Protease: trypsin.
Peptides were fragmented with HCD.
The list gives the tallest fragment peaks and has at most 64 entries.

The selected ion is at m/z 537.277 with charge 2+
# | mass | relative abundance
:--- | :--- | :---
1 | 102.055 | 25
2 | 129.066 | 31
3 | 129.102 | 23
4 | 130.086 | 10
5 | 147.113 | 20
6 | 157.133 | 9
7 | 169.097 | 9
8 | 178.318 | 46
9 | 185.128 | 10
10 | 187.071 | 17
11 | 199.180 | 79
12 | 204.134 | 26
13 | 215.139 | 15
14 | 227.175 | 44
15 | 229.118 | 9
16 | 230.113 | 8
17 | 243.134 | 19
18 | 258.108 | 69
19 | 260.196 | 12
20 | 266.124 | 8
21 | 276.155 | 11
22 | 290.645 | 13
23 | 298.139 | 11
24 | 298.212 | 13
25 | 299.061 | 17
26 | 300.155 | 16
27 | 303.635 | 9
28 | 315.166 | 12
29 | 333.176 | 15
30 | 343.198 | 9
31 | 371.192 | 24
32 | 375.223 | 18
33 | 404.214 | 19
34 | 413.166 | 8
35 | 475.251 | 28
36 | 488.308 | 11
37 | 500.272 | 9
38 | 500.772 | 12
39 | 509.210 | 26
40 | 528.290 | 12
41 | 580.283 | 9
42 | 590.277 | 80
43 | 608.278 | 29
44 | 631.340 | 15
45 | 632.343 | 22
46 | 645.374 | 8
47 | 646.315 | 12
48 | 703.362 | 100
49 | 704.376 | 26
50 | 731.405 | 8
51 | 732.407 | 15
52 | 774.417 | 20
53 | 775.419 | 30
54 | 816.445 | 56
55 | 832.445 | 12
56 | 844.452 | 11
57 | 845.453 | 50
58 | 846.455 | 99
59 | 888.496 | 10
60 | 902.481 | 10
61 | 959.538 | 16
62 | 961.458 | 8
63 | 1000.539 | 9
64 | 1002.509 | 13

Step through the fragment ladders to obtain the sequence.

From precursor m/z 537.277 and charge 2+, the neutral mass comes to 1072.539 Da.

The y series is read from the C-terminus and starts from water plus a proton (19.018):
y1 147.113: +128.095 = K
y2 204.134: +57.021 = G
y3 333.176: +129.042 = E
y4 404.214: +71.038 = A
y5 475.251: +71.037 = A
y6 590.277: +115.026 = D
y7 703.362: +113.085 = L/I
y8 816.445: +113.083 = L/I
y(n) 1002.509: +186.064 = possibly W, or A + D, or E + G
From the final y ion to the whole peptide (MH+): 71.04 = A

b ions read from the N-terminal end; the starting point is a proton (1.007):
b(n) 129.066: +128.059 = possibly Q, or A + G
b(n) 258.108: +129.042 = E
b(n) 371.192: +113.084 = L/I

The complement of y 1002.509 lies 57.02 from b 129.066: G

With a calculated mass of 1072.540 Da, AGELLDAAEGK is the matched peptide. Caveat: nothing in these steps tells L from I.

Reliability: confident, 99%
Annotation:
- 147.113: y1
- 204.134: y2
- 333.176: y3
- 404.214: y4
- 475.251: y5
- 590.277: y6
- 703.362: y7
- 816.445: y8
- 1002.509: y10
- 129.066: b2
- 258.108: b3
- 371.192: b4
- 129.102: y1-H2O
- 130.086: y1-NH3
- 315.166: y3-H2O
- 230.113: a3
- 343.198: a4
- 300.155: internal GEL
- 102.055: imm(E)